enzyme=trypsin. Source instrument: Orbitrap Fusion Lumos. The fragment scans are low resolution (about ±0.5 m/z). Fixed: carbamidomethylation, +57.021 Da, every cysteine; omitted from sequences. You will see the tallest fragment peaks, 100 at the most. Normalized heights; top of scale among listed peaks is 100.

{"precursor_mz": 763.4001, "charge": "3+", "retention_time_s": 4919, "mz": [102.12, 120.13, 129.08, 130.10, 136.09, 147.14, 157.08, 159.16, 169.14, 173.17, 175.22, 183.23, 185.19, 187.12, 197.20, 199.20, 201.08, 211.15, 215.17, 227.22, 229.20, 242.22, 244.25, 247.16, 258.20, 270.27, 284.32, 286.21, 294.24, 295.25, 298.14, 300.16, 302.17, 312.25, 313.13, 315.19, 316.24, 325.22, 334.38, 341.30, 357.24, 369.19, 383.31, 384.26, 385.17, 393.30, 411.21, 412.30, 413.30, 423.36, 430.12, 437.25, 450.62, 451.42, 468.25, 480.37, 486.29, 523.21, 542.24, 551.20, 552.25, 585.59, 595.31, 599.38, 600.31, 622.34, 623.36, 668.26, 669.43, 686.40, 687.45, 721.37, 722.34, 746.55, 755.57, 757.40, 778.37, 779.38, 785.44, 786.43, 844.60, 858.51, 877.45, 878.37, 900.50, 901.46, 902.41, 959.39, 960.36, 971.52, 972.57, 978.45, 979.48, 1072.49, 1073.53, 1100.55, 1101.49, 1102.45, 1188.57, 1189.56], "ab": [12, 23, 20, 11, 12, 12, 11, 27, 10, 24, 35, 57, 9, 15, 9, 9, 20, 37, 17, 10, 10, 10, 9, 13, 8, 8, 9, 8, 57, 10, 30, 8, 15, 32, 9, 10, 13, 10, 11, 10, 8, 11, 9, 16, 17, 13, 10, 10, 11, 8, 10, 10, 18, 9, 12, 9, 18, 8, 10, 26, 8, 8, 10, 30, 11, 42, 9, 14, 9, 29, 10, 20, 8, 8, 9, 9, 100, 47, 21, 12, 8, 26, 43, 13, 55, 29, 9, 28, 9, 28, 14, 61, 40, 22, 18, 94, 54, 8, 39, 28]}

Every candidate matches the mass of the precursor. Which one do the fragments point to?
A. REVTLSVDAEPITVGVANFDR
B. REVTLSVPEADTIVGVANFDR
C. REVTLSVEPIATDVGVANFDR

(A)
Matches among the b and y ions: 24 for A, 18 for B and 18 for C.

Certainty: 0.99
Matched peaks: 175.22 -> y1, 437.25 -> y3, 551.20 -> y4, 622.34 -> y5, 721.37 -> y6, 778.37 -> y7, 877.45 -> y8, 978.45 -> y9, 1188.57 -> y11, 595.31 -> y11++, 286.21 -> b2, 385.17 -> b3, 486.29 -> b4, 599.38 -> b5, 300.16 -> b5++, 686.40 -> b6, 785.44 -> b7, 393.30 -> b7++, 900.50 -> b8, 971.52 -> b9, 1100.55 -> b10, 157.08 -> y1-H2O, 468.25 -> b4-H2O, 129.08 -> a1, 258.20 -> a2, 357.24 -> a3, 120.13 -> immonium F, 552.25 -> y4 M+1, 600.31 -> b5 M+1, 623.36 -> y5 M+1, 687.45 -> b6 M+1, 722.34 -> y6 M+1, 779.38 -> y7 M+1, 786.43 -> b7 M+1, 878.37 -> y8 M+1, 901.46 -> b8 M+1, 972.57 -> b9 M+1, 979.48 -> y9 M+1, 1101.49 -> b10 M+1, 1189.56 -> y11 M+1